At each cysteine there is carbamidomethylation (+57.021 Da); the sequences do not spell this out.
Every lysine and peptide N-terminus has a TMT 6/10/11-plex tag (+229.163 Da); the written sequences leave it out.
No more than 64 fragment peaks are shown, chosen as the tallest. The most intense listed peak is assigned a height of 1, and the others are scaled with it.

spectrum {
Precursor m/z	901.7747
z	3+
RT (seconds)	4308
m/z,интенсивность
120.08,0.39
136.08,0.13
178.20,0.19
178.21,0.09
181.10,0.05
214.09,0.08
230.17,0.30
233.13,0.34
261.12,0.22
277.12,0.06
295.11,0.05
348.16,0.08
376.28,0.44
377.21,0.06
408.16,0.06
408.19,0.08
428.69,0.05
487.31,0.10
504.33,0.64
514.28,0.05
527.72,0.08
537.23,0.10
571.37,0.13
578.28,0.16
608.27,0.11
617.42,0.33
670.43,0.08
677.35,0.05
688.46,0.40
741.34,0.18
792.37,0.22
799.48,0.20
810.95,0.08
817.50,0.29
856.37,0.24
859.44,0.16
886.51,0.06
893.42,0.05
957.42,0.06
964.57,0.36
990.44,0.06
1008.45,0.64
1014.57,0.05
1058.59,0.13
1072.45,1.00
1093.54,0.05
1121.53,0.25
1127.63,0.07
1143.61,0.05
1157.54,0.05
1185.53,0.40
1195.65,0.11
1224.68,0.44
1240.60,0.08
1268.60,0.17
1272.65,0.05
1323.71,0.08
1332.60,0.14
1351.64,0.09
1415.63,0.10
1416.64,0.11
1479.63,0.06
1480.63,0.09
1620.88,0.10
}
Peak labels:
immonium F	120.08
immonium Y	136.08
whole tag	230.17
int. PY-CO	233.13
int. PY	261.12
int. FE	277.12
int. FM(ox)	295.11
int. FEA	348.16
y1	376.28
b1	377.21
int. M(ox)PY	408.16
int. LFM(ox)	408.19
y2-NH3	487.31
y2	504.33
b3-CH4SO	514.28
int. PYFE	537.23
b3	578.28
int. PYFEA	608.27
y3	617.42
b4-CH4SO	677.35
y4	688.46
b4	741.34
b5-CH4SO	792.37
y5	817.50
b5	856.37
b6-CH4SO	893.42
b6	957.42
y6	964.57
b7-CH4SO	1008.45
b7	1072.45
b8-CH4SO	1121.53
y7	1127.63
a8	1157.54
b8	1185.53
y8	1224.68
b9-CH4SO	1268.60
b9	1332.60
b10-CH4SO	1415.63
b10-CH4SO isotope	1416.64
b10	1479.63
b10 isotope	1480.63
Likeliest peptide: M(ox)SNYDTDLFM(ox)PYFEAIQK, almost certain
PTMs: oxidation on M1 and oxidation on M10; Formula: C117[13C]8H185N23[15N]2O37S2; Error: +0.3 ppm; Matched intensity: 81%; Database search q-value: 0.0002; Protein's organism: Mus musculus

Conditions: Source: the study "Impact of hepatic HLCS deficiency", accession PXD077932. Source organism: Mus musculus. Sample details: run type: fraction series; material: liver; genotype: Hlcs floxed; time: 24 h fasted; tmt mix: eGFP-injected control and iCre-injected Hlcs liver knockout; fraction: 5. Protease: trypsin. Mass spectrometer Orbitrap Fusion Lumos, fragmentation HCD.